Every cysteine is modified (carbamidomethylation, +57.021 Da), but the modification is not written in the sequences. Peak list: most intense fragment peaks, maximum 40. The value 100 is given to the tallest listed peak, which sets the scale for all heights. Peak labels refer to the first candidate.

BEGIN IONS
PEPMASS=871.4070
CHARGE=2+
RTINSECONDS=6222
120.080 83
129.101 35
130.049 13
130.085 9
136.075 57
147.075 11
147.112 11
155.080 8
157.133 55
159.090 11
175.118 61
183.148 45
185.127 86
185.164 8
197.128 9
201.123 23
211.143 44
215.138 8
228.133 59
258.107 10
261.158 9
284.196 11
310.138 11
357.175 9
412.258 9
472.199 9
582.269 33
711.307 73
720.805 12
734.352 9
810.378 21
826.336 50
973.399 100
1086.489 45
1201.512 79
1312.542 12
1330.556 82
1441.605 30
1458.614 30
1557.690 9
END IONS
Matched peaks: y1 175.118; y4 582.269; y5 711.307; y6 826.336; y7 973.399; y8 1086.489; y9 1201.512; y10 1330.556; y11 1458.614; y12 1557.690; b2 185.127; b3 284.196; b4 412.258; y10-H2O 1312.542; y11-H2O(2+) 720.805; a2 157.133; internal-VQ 228.133; internal-QE 258.107; internal-IF 261.158; internal-VQE 357.175; internal-VQED 472.199; imm F 120.080
Sequence: ALVQEDIFDEFMER, confident, 99%
PTMs: none | Error: -2.0 ppm | Intensity explained: 72% | Backbone bonds with an ion: 10 of 13 | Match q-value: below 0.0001 | Observed mass: 1740.799 Da

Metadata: The sample was digested using trypsin. Acquisition was done on Q Exactive.